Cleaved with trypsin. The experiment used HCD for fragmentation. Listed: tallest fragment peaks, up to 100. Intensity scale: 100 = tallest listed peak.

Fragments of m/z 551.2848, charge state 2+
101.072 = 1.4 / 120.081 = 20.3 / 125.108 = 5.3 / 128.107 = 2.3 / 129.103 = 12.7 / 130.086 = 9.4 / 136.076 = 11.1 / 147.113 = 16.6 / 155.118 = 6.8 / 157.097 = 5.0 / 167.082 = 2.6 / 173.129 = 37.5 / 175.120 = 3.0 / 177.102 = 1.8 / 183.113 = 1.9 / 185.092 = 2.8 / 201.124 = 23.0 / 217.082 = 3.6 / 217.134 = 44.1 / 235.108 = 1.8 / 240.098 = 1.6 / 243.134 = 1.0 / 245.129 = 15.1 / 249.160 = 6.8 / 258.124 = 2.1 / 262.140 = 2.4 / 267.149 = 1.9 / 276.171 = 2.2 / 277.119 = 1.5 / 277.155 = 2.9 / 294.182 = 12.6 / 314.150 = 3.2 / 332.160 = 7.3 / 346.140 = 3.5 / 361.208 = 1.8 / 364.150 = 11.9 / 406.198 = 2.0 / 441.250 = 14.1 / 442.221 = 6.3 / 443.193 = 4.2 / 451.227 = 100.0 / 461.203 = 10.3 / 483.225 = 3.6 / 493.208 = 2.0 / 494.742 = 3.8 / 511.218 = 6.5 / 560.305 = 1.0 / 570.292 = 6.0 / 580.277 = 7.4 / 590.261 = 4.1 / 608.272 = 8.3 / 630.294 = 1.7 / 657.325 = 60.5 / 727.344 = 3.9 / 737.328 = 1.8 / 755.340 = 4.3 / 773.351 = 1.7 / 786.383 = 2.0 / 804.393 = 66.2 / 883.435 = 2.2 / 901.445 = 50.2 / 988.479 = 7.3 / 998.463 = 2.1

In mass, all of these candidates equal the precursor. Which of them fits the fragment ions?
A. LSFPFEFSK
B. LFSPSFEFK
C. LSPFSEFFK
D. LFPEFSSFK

Best fit: C
The counts of b and y ions that match are 7 for A, 6 for B, 11 for C and 4 for D.

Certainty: 99%
Peak labels:
120.081 imm F
129.103 y1-H2O
130.086 y1-NH3
147.113 y1
157.097 internal-SP-CO
167.082 internal-SP-H2O
173.129 a2
183.113 b2-H2O
185.092 internal-SP
201.124 b2
217.082 internal-SE
217.134 internal-PF-CO
235.108 internal-FS
245.129 internal-PF
276.171 y2-H2O
277.119 internal-EF
277.155 y2-NH3
294.182 y2
314.150 internal-SPF-H2O
332.160 internal-SPF
346.140 internal-FSE-H2O
364.150 internal-FSE
441.250 y3
442.221 y7-H2O++
451.227 y7++
461.203 internal-PFSE
494.742 y8++
511.218 internal-FSEF
570.292 y4
608.272 internal-PFSEF
657.325 y5
755.340 internal-PFSEFF
786.383 y6-H2O
804.393 y6
883.435 y7-H2O
901.445 y7
988.479 y8